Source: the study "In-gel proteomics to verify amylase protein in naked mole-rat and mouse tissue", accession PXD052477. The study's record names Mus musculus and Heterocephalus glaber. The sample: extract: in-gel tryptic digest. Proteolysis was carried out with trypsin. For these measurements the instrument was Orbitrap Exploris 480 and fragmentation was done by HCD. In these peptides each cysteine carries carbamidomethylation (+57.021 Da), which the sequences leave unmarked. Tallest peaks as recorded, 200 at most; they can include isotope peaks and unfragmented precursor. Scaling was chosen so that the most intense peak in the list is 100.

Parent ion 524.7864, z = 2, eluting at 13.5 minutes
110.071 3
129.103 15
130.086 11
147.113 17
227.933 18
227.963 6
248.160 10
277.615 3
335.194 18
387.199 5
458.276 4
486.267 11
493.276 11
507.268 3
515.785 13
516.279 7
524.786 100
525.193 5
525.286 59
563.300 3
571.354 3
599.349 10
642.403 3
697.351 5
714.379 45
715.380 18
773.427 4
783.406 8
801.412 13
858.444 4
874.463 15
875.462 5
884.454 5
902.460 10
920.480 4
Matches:
- RTEVLDSTK [99%]
Calculated mass: 1047.5560 Da
Intensity explained: 86%
Bonds covered: 6 of 8
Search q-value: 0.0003
Protein: Cytochrome b-c1 complex subunit Rieske, mitochondrial (UQCRFS1, G5BL47)
Measured neutral mass: 1047.558 Da
Peak labels: 147.113 (y1 +K) | 248.160 (y2 +T) | 335.194 (y3 +S) | 563.300 (y5 +LD) | 387.199 (b3 +RTE) | 486.267 (b4 +V) | 599.349 (b5 +L) | 714.379 (b6 +D) | 801.412 (b7 +S) | 902.460 (b8 +T) | 129.103 (y1-H2O) | 130.086 (y1-NH3) | 697.351 (b6-NH3) | 783.406 (b7-H2O) | 884.454 (b8-H2O) | 458.276 (a4) | 571.354 (a5) | 874.463 (a8) | 515.785 (prec-H2O++) | 516.279 (prec-NH3++) | 524.786 (prec++) | 525.286 (prec++ isotope) | 715.380 (b6 isotope) | 875.462 (a8 isotope)